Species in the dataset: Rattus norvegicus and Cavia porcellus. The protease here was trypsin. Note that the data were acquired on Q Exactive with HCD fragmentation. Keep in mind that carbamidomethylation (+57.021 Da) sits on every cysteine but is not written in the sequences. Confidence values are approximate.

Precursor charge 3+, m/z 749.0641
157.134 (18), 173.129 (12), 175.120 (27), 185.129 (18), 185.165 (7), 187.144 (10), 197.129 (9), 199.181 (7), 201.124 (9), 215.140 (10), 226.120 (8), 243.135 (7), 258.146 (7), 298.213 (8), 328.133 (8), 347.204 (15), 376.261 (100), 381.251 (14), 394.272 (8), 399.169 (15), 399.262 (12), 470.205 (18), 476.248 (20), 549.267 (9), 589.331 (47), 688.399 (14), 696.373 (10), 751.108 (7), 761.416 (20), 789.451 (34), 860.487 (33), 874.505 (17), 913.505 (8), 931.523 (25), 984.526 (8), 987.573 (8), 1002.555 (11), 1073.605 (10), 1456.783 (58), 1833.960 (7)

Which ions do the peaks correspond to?
175.12 (y1 +R), 347.20 (y3 +AT), 476.25 (y4 +E), 589.33 (y5 +L), 688.40 (y6 +V), 789.45 (y7 +T), 860.49 (y8 +A), 931.52 (y9 +A), 1002.56 (y10 +A), 1073.61 (y11 +A), 185.13 (b2 +AL), 298.21 (b3 +L), 399.26 (b4 +T), 913.51 (y9-H2O), 381.25 (b4-H2O), 157.13 (a2), 173.13 (internal TV-CO), 187.14 (internal LT-CO), 197.13 (internal LT-H2O), 201.12 (internal TV), 215.14 (internal LT), 243.14 (internal LE)

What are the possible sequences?
* ALLTIDEEGTEAAAATVLEATR [high]

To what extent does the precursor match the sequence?
The calculated m/z comes out at 749.0568, for an error of +9.8 ppm.

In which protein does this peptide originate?
Serine proteinase inhibitor A3K (SERPINA3K, P22323, Cavia porcellus), residues 352 to 373.